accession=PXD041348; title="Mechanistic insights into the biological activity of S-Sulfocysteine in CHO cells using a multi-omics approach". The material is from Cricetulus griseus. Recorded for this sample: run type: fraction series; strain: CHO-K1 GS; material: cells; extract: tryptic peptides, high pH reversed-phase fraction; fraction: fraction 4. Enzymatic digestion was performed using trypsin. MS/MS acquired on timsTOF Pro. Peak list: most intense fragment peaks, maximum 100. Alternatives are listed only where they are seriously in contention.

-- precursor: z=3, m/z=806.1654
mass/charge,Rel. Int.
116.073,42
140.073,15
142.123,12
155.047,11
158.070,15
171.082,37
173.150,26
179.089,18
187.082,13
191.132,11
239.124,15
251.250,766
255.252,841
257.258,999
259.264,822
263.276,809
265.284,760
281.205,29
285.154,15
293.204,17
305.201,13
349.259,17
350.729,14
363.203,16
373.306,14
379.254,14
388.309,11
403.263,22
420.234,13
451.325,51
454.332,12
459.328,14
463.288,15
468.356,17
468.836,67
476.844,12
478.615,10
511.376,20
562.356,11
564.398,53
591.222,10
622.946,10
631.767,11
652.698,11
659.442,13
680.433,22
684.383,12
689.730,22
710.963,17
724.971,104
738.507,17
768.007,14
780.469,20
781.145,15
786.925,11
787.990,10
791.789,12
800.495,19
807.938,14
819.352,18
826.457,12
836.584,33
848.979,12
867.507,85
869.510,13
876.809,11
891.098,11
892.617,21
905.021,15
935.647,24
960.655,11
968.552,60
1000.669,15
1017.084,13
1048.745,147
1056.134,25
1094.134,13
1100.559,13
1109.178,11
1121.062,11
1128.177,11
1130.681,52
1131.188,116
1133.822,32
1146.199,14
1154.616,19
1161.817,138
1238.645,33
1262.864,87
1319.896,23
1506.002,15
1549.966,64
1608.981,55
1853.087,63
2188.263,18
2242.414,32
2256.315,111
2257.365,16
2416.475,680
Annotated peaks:
- y1, 451.325
- y2, 564.398
- y4, 780.469
- y5, 867.507
- y6, 968.552
- y8, 1154.616
- b2, 836.584
- b3, 935.647
- b4, 1048.745
- b5, 1161.817
- b6, 1262.864
- b7, 1319.896
- b8++, 724.971
- b9, 1549.966
- b12, 1853.087
- y9-NH3, 1238.645
- b3-H2O++, 459.328
- a5, 1133.822
- parent-NH3+++, 800.495
- parent, 2416.475
Proposed sequence: [+304.2071]-K[+304.2071]VVLLTGETSTDLK[+304.2071] (confidence 90%)
Modifications: a TMTpro tag on the N-terminus, a TMTpro tag on K1 and a TMTpro tag on K14; Elemental formula: C90[13C]21H193N19[15N]6O32; Calculated monoisotopic mass: 2415.4770 Da; Explained intensity: 21%; Bond coverage: 11 of 13; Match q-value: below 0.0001; Measured neutral mass: 2415.474 Da